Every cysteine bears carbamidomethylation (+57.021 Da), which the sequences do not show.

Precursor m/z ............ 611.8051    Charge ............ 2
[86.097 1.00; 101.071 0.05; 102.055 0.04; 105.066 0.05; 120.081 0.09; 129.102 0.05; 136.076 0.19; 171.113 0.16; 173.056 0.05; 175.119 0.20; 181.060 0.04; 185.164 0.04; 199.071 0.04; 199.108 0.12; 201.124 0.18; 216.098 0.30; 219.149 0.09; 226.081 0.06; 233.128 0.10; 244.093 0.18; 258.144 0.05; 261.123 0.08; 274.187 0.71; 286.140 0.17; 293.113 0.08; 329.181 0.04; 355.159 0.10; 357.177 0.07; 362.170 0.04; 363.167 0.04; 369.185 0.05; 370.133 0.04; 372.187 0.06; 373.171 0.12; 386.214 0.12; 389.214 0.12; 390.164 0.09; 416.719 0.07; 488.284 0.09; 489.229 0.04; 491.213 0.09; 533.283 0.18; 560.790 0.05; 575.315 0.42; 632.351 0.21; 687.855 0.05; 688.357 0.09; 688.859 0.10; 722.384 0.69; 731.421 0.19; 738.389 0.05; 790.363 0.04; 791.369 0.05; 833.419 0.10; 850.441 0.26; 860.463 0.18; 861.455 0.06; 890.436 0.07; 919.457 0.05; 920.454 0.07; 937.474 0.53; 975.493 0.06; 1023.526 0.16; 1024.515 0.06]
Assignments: y(1) +R (175.119); y(2) +V (274.187); y(3) +D (389.214); y(4) +V (488.284); y(5) +S (575.315); y(6) +F (722.384); y(7) +Q (850.441); y(8) +S (937.474); b(2) +GD (173.056); b(3) +I (286.140); b(4) +S (373.171); y(3)-NH3 (372.187); y(7)-NH3 (833.419); y(7)-H2O++ (416.719); y(8)-H2O (919.457); y(8)-NH3 (920.454); b(4)-H2O (355.159); a(3) (258.144); int IS (201.124); int SQ (216.098); int ISQ (329.181); int SQF (363.167); immonium L/I (86.097); immonium Q (101.071); immonium F (120.081)
Call: GDISQFSVDVR (99%)
PTMs: none; Monoisotopic mass: 1221.5990 Da; Matched intensity: 62%; Cleavages seen: 9 of 10; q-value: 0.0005; Protein match: PDZ and LIM domain protein Zasp (PSYICH_LOCUS8488, A0A9P0CZ39); Location: 808-818

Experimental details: Sample origin: Psylliodes chrysocephalus. Sample details: material: whole body, adult females (pool of 4). The digest was prepared with trypsin. MS instrument: Q Exactive | fragmentation: HCD.